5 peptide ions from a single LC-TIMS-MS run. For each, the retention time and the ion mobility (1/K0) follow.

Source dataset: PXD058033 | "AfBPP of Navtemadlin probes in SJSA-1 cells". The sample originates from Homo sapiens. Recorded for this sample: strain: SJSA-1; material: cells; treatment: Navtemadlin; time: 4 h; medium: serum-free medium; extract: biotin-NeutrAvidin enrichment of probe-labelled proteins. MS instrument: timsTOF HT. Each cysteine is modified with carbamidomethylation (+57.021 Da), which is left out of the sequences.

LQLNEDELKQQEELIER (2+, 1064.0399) RT 13.8 min; 1/K0 = 1.240
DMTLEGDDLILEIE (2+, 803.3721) RT 20.1 min; 1/K0 = 1.072
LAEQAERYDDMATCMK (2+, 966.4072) RT 8.2 min; 1/K0 = 1.166
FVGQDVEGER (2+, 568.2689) RT 6.0 min; 1/K0 = 0.911
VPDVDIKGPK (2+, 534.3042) RT 6.9 min; 1/K0 = 0.904